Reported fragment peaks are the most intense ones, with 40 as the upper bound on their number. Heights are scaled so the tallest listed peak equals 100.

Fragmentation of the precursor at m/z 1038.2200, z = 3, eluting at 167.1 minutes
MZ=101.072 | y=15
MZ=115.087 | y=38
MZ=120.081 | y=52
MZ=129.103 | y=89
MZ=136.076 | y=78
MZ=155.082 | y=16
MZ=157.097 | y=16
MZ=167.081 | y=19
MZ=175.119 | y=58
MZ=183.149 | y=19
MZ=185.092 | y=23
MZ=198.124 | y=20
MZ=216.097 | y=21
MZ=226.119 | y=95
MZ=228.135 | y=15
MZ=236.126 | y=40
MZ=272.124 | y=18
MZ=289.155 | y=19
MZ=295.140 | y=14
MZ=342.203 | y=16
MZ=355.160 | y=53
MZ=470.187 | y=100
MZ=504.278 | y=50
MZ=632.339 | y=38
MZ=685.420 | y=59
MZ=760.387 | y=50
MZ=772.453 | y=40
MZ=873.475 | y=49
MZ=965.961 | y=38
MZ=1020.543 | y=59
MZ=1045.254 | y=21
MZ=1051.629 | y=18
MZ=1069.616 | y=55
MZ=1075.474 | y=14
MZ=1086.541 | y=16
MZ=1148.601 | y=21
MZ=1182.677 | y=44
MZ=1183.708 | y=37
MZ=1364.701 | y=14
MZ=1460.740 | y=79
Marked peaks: {"y_1+": 175.12, "y_4+": 504.28, "y_5+": 632.34, "y_6+": 760.39, "y_7+": 873.48, "y_8+": 1020.54, "y_9+": 1148.60, "y_12+": 1460.74, "b_7+": 685.42, "b_8+": 772.45, "b_11+": 1069.62, "internal-SP-CO": 157.10, "internal-SP-H2O": 167.08, "internal-SP": 185.09, "internal-PQ-CO": 198.12, "internal-SQ": 216.10, "internal-PQ": 226.12, "internal-SPS": 272.12, "internal-PQE": 355.16, "internal-PQED": 470.19, "immonium Q": 101.07, "immonium F": 120.08}
Sequence: KLVSSAVSPSIIPQEDPSQQFLQQSLER at M+1
Reliability: fairly high, 85%
Runners-up: KLVSSAVSPSIIPQ(deam)EDPSQQFLQQSLER [very low, 5%]
Modified residues: none
Molecular formula: C136H223N37O46
Share of listed intensity explained: 64%
Backbone bonds with an ion: 11 of 27
Source protein: Integrator complex subunit 4 (INTS4, Q96HW7)

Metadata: Organism(s): Homo sapiens. The sample: material: peripheral blood mononuclear cells; treatment: inflammatory stimulation plus dexamethasone; extract: nuclear proteins; method: Q Exactive LC-MS/MS. Protease: trypsin. Fragmentation type: HCD.